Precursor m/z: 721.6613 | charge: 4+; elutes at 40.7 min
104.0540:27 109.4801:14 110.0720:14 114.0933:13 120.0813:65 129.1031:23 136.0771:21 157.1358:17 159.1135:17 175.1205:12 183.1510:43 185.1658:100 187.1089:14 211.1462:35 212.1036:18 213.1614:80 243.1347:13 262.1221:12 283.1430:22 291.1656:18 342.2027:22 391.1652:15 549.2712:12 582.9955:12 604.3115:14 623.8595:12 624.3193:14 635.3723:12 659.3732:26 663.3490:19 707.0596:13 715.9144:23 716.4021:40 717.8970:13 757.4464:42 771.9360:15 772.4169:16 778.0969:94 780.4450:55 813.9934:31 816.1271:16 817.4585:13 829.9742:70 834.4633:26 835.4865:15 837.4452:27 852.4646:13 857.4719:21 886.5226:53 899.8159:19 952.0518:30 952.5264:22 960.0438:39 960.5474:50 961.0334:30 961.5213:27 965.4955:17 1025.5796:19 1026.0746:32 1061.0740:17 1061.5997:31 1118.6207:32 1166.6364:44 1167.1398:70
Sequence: VLEPLPNAMFLVELANGHKVLAHVSGK (confidence 99%)
Formula: C132H215N35O35S
Monoisotopic mass: 2882.5841 Da
Mass error: +11.1 ppm
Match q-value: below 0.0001
Source protein: Translation initiation factor IF-1 (infA, A0A8S0WLS3)
Position in protein: 13-39
Organism: Acididesulfobacillus acetoxydans
Measured neutral mass: 2882.616 Da
Order not fixed by the main ion series: V1-L2, P4-L5, P6-N7, N16-V24, S25-K27
Matched peaks:
imm(M) 104.0540
imm(H) 110.0720
imm(F) 120.0813
y1-H2O 129.1031
internal PL-CO 183.1510
a2 185.1658
y2-NH3 187.1089
internal PL 211.1462
internal PN 212.1036
b2 213.1614
internal LE 243.1347
internal PNA 283.1430
y3 291.1656
b3 342.2027
y12++ 623.8595
internal PLPNAM 624.3193
y13++ 659.3732
y14++ 715.9144
y15-NH3++ 771.9360
y22+++ 778.0969
y15++ 780.4450
b8-NH3 817.4585
y16++ 829.9742
b8 834.4633
y17++ 886.5226
y18++ 960.0438
y18++ iso1 960.5474
b9 965.4955
y19++ 1025.5796
y19++ iso1 1026.0746
y20++ 1061.0740
y22++ 1166.6364
y22++ iso1 1167.1398

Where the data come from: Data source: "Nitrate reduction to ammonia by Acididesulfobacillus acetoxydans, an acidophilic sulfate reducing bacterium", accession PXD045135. This sample is of Acididesulfobacillus acetoxydans origin. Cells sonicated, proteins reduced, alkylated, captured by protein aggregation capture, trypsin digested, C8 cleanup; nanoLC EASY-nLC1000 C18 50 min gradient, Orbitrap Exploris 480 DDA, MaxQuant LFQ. The sample: strain: DSM 29876; material: cells; medium: anoxic basal medium with glycerol and yeast extract; time: mid-exponential phase; treatment: nitrate as electron acceptor (20 mM nitrate). Proteolytic enzyme: trypsin. Mass spectrometer Orbitrap Exploris 480, fragmentation HCD.